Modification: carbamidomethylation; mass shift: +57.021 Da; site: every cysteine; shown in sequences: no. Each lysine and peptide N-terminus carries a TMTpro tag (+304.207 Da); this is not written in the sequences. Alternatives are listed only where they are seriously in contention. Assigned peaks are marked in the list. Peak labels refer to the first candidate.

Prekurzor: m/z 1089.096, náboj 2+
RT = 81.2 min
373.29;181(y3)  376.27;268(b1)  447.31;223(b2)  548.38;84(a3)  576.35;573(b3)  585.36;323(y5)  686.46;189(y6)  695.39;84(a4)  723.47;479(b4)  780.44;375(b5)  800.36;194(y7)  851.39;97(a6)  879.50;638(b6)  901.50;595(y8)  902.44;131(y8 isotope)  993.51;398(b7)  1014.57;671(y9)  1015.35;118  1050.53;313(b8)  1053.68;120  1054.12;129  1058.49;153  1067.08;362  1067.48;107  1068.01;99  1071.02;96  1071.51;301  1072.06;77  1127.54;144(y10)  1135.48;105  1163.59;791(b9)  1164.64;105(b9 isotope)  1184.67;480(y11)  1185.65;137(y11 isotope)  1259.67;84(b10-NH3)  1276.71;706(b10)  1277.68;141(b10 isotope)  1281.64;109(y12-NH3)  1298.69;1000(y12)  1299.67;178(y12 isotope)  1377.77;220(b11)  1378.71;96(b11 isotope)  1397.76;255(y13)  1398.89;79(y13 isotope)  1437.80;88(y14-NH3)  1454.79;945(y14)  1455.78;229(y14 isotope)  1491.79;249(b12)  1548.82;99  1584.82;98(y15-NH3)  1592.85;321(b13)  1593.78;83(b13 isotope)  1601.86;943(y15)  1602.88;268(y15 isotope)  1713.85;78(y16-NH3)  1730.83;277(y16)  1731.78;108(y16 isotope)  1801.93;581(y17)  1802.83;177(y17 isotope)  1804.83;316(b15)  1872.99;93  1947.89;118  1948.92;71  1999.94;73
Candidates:
- AAEFGVNGIITNTPDVVR (confident)
Formula: C90[13C]7H158N24[15N]2O30
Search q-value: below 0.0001
Order not fixed by the main ion series: P14-D15, V16-R18

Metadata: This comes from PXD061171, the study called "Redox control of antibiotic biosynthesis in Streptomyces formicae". Biological source: Streptomyces formicae. The sample: material: whole-cell biomass; medium: SFM agar; time: 5 days growth. The protease here was trypsin. For these measurements the instrument was Orbitrap Eclipse and fragmentation was done by CID. Fragment m/z values are accurate only to about 0.5.